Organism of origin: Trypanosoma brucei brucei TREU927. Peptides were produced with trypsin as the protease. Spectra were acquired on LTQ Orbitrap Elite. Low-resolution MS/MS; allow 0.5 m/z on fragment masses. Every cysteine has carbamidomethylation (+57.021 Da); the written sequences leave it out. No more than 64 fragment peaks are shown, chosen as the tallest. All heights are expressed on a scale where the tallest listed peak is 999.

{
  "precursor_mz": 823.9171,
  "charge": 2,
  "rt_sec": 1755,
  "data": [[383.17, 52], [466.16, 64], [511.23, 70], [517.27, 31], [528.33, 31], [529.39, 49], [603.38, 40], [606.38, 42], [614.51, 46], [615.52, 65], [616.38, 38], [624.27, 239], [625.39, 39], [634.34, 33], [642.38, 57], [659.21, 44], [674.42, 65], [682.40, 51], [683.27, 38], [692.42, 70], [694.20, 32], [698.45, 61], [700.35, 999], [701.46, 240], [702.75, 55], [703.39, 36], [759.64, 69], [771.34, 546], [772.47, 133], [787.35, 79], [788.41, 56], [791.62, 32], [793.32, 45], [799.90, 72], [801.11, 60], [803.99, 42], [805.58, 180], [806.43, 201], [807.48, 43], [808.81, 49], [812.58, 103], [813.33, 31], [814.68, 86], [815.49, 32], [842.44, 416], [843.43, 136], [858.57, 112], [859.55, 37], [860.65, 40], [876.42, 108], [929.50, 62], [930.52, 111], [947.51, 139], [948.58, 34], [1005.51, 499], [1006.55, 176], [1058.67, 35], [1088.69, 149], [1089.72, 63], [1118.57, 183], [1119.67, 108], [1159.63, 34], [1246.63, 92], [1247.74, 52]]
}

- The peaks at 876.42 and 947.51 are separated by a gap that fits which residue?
  The step is 71.09; alanine (A) has residue mass 71.04 and matches it.

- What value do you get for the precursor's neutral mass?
  Computed: 1645.820 Da. Method: (m/z − 1.00728) × 2.

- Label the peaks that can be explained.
  466.16 y4 | 603.38 y5 +H | 700.35 y6 +P | 771.34 y7 +A | 842.44 y8 +A | 1005.51 y9 +Y | 1118.57 y10 +L | 1246.63 y11 +Q | 529.39 b5 | 642.38 b6 +L | 876.42 b8 +YA | 947.51 b9 +A | 682.40 y6-H2O | 383.17 b4-H2O | 511.23 b5-H2O | 787.35 b7-H2O | 858.57 b8-H2O | 929.50 b9-H2O | 930.52 b9-NH3 | 624.27 b6-H2O or y11^2 | 814.68 p-H2O^2 | 701.46 y6 M+1 | 772.47 y7 M+1 | 843.43 y8 M+1 | 948.58 b9 M+1 | 1006.55 y9 M+1 | 1119.67 y10 M+1 | 1247.74 y11 M+1

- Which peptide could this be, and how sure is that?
  - ELSAQLYAAPHSGFR (confident)

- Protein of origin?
  Uncharacterized protein (Tb03.27C5.550, Q57ZK7), residues 96 to 110.